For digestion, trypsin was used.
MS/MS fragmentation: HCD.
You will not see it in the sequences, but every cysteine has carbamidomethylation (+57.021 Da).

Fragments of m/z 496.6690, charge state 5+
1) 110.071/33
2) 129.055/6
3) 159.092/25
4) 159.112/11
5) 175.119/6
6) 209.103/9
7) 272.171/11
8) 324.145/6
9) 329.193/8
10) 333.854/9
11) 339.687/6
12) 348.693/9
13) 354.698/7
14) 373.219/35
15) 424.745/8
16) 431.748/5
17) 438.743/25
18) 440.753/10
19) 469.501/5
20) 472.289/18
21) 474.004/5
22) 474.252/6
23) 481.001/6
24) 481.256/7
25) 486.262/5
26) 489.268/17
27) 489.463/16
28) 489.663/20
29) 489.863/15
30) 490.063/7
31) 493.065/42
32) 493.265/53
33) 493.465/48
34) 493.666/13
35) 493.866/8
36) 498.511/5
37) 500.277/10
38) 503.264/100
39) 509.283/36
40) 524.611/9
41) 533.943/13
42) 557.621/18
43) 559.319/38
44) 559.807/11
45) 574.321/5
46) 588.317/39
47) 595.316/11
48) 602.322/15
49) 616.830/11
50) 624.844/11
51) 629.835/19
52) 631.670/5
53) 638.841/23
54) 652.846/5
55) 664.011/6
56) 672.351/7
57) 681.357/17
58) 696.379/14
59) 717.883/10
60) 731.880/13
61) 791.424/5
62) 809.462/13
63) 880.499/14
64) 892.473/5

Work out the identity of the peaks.
ion	m/z
y1	175.12
y2	272.17
y3	373.22
y4	472.29
y5	559.32
y6	696.38
y6^2	348.69
y7	809.46
y8	880.50
y8^2	440.75
y9^2	509.28
y10^2	602.32
y11^2	652.85
y12^2	681.36
b7^2	354.70
b9^2	438.74
b10^2	503.26
b11^2	559.81
b12^2	588.32
b13^2	638.84
b14^2	731.88
b15^3	533.94
b16^3	557.62
b17^2	892.47
b17^3	595.32
y6-H2O^2	339.69
y8-H2O^2	431.75
y9-H2O^2	500.28
y12-H2O^2	672.35
b13-H2O^2	629.84
parent-H2O^5	493.07
parent-NH3^5	493.27
int. HA	209.10
int. WH	324.15
imm H	110.07
imm W	159.09
parent-NH3^5 M+1	493.47
parent-NH3^5 M+2	493.67
parent-NH3^5 M+3	493.87

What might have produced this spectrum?
GPRRPSGPAELGTWHALHSVTPR (99%)